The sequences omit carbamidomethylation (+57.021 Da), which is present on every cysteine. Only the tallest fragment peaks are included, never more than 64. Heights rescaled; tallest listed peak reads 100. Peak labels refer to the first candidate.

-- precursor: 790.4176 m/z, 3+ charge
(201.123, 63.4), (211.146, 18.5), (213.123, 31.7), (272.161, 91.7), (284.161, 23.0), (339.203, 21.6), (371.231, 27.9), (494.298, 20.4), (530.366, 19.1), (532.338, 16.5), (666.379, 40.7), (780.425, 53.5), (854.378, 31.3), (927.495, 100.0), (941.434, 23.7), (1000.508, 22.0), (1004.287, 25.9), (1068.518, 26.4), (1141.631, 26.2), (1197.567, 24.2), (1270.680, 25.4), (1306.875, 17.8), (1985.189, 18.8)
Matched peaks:
* 494.298 = y4+
* 666.379 = y6+ +AT
* 780.425 = y7+ +N
* 927.495 = y8+ +F
* 1141.631 = y10+ +TL
* 1270.680 = y11+ +E
* 201.123 = b2+ +TV
* 272.161 = b3+ +A
* 371.231 = b4+ +V
* 211.146 = int. PI
* 339.203 = int. PIQ
Best hit: TVAVPIQENFETLFNATFSLK - 0.90
Calculated monoisotopic mass: 2368.2315 Da | Precursor error: -0.2 ppm | Explained intensity: 64% | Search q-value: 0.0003 | Protein: Midasin (MDN1, Q12019) | Precursor neutral mass: 2368.231 Da | Order taken from the database: T1-V2, P5-F10, T12-L13, A16-T17, F18-K21

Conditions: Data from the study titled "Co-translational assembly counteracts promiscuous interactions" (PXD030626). Sample: Saccharomyces cerevisiae. The sample: material: affinity pull-down eluate. Protein cleavage by trypsin. Acquisition was done on Orbitrap Fusion Lumos. Processing: isotope clusters collapsed and converted to charge 1; other peaks left as measured.